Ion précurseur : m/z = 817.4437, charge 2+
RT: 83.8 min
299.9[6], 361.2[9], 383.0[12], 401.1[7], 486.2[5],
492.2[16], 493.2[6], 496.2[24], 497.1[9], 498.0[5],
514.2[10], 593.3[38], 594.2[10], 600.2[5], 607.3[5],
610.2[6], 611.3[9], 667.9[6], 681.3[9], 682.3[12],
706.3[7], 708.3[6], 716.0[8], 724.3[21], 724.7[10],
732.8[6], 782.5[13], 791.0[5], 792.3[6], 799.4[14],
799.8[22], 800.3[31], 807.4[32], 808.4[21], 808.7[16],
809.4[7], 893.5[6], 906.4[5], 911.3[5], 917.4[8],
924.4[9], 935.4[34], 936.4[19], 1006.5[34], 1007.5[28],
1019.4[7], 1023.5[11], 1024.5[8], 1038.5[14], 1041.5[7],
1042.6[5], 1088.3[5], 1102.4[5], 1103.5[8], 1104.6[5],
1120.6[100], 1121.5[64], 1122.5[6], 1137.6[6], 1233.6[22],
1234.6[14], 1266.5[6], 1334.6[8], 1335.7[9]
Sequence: GELTINAQTITMLTK (0.99)
Modified residues: none
Formula: C70H124N18O24S
Theoretical neutral mass: 1632.8757 Da
Mass error: -1.7 ppm
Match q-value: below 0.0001
Neutral mass: 1632.873 Da
Order not shown by the fragments: G1-E2, L13-K15
Peak assignments:
mz,ion
361.2,y3
383.0,b4-H2O
401.1,b4
486.2,a5
492.2,y4
493.2,y4 isotope
496.2,b5-H2O
497.1,b5-H2O isotope
514.2,b5
593.3,y5
594.2,y5 isotope
600.2,a6
610.2,b6-H2O
611.3,b6-NH3
667.9,y12++
681.3,b7-H2O
682.3,b7-NH3
706.3,y6
724.3,y13++
799.4,a8
807.4,y7
911.3,b9-NH3
917.4,y8-H2O
935.4,y8
936.4,y8 isotope
1006.5,y9
1007.5,y9 isotope
1023.5,b10-H2O
1041.5,b10
1042.6,b10 isotope
1103.5,y10-NH3
1104.6,y10-NH3 isotope
1120.6,y10
1121.5,y10 isotope
1233.6,y11
1234.6,y11 isotope
1334.6,y12

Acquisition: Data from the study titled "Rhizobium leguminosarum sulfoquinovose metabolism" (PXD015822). In terms of species, the sample is from Rhizobium cf. leguminosarum. The proteins were cleaved with trypsin. Acquisition details: instrument LTQ Orbitrap Elite, fragmentation CID. MS2 resolution: low (0.5 m/z tolerance).